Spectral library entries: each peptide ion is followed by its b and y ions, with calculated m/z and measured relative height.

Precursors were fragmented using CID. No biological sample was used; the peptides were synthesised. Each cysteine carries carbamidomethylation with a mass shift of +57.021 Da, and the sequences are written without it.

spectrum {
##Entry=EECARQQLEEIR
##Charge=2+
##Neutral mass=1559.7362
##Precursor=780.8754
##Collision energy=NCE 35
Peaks
288.203 | 539 = y2
417.246 | 231 = y3
508.235 | 51 = b8(2+)
546.288 | 77 = y4
571.817 | 51 = y9(2+)
572.756 | 51 = b9(2+)
637.278 | 51 = b10(2+)
646.261 | 128 = b5
651.833 | 769 = y10(2+)
659.372 | 154 = y5
693.820 | 26 = b11(2+)
716.354 | 897 = y11(2+)
774.320 | 51 = b6
787.431 | 51 = y6
902.378 | 77 = b7
915.489 | 231 = y7
1015.463 | 179 = b8
1144.505 | 385 = b9
1273.548 | 1000 = b10
1386.632 | 231 = b11
}

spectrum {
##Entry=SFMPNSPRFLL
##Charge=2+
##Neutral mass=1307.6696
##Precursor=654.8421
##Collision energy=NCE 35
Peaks
235.108 | 150 = b2
245.186 | 20 = y2
366.148 | 110 = b3
366.724 | 20 = y6(2+)
463.201 | 90 = b4
472.272 | 1000 = y8(2+)
532.753 | 20 = b9(2+)
537.792 | 760 = y9(2+)
577.244 | 20 = b5
589.295 | 400 = b10(2+)
611.326 | 20 = y10(2+)
645.408 | 220 = y5
664.276 | 30 = b6
732.440 | 70 = y6
846.483 | 30 = y7
917.430 | 20 = b8
943.536 | 980 = y8
1064.498 | 20 = b9
1074.576 | 70 = y9
1177.582 | 10 = b10
}

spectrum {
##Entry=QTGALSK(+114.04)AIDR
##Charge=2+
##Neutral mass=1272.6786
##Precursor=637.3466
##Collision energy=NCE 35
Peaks
230.114 | 50 = b2
287.135 | 20 = b3
290.146 | 370 = y2
358.172 | 60 = b4
358.706 | 20 = y5(2+)
402.222 | 240 = y6(2+)
403.230 | 340 = y3
436.235 | 20 = b8(2+)
458.764 | 230 = y7(2+)
471.256 | 70 = b5
474.267 | 510 = y4
492.777 | 20 = b9(2+)
494.283 | 60 = y8(2+)
522.793 | 320 = y9(2+)
558.288 | 20 = b6
573.317 | 110 = y10(2+)
716.405 | 310 = y5
800.426 | 70 = b7
803.437 | 1000 = y6
871.463 | 110 = b8
916.521 | 250 = y7
984.547 | 70 = b9
987.558 | 40 = y8
1044.580 | 230 = y9
1099.574 | 50 = b10
1145.627 | 20 = y10
}

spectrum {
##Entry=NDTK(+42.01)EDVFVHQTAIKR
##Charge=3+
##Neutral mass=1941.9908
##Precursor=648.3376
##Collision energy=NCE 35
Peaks
230.077 | 80 = b2
244.171 | 10 = y4(2+)
303.214 | 10 = y2
331.125 | 30 = b3
358.724 | 10 = y6(2+)
416.298 | 20 = y3
427.254 | 70 = y7(2+)
476.788 | 40 = y8(2+)
487.335 | 30 = y4
501.230 | 40 = b4
550.322 | 210 = y9(2+)
588.383 | 40 = y5
599.856 | 190 = y10(2+)
614.286 | 40 = b10(2+)
630.273 | 350 = b5
657.370 | 180 = y11(2+)
716.441 | 50 = y6
721.891 | 840 = y12(2+)
728.839 | 20 = b12(2+)
745.300 | 30 = b6
764.357 | 20 = b13(2+)
806.944 | 860 = y13(2+)
820.899 | 10 = b14(2+)
844.368 | 40 = b7
853.500 | 40 = y7
857.468 | 1000 = y14(2+)
884.947 | 10 = b15(2+)
914.981 | 80 = y15(2+)
952.569 | 10 = y8
991.437 | 10 = b8
1099.637 | 10 = y9
}

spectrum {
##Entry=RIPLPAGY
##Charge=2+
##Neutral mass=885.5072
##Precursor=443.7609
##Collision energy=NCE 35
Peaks
182.081 | 690 = y1
239.103 | 410 = y2
270.192 | 140 = b2
289.195 | 40 = b5(2+)
310.140 | 20 = y3
324.713 | 40 = b6(2+)
353.224 | 160 = b7(2+)
367.245 | 30 = b3
407.193 | 880 = y4
480.329 | 1000 = b4
577.382 | 30 = b5
617.329 | 140 = y6
648.419 | 640 = b6
705.441 | 570 = b7
}

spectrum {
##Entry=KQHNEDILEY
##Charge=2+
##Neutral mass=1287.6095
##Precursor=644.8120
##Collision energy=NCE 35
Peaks
311.124 | 30 = y2
376.670 | 10 = b6(2+)
394.220 | 20 = b3
424.208 | 30 = y3
433.212 | 40 = b7(2+)
489.754 | 150 = b8(2+)
537.292 | 20 = y4
554.275 | 1000 = b9(2+)
637.305 | 30 = b5
752.332 | 30 = b6
865.416 | 110 = b7
895.404 | 10 = y7
978.500 | 230 = b8
1032.463 | 20 = y8
1107.543 | 30 = b9
}

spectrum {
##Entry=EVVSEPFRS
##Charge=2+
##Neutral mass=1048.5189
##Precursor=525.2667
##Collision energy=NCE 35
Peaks
229.118 | 110 = b2
328.187 | 60 = b3
361.677 | 30 = y6(2+)
409.219 | 20 = y3
411.211 | 210 = y7(2+)
415.219 | 30 = b4
460.745 | 10 = y8(2+)
506.272 | 1000 = y4
544.261 | 60 = b5
635.315 | 190 = y5
722.347 | 470 = y6
821.415 | 220 = y7
}

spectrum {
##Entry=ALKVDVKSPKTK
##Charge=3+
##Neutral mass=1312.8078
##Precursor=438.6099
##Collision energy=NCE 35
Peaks
157.115 | 30 = b3(2+)
185.128 | 20 = b2
280.674 | 30 = y5(2+)
313.223 | 10 = b3
344.721 | 30 = y6(2+)
376.255 | 60 = y3
377.745 | 30 = b7(2+)
394.255 | 1000 = y7(2+)
412.292 | 50 = b4
421.261 | 40 = b8(2+)
473.308 | 70 = y4
501.303 | 60 = y9(2+)
527.319 | 620 = b5
533.835 | 50 = b10(2+)
560.340 | 170 = y5
565.351 | 110 = y10(2+)
584.358 | 20 = b11(2+)
621.893 | 30 = y11(2+)
626.387 | 40 = b6
754.482 | 20 = b7
}

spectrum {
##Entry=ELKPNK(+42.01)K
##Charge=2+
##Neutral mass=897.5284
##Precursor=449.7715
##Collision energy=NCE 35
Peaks
147.113 | 50 = y1
243.134 | 150 = b2
264.661 | 10 = y4(2+)
291.666 | 30 = b5(2+)
317.218 | 60 = y2
328.708 | 220 = y5(2+)
371.229 | 90 = b3
376.719 | 40 = b6(2+)
385.250 | 670 = y6(2+)
431.261 | 510 = y3
468.282 | 130 = b4
528.314 | 1000 = y4
582.325 | 40 = b5
656.409 | 190 = y5
752.430 | 140 = b6
769.493 | 80 = y6
}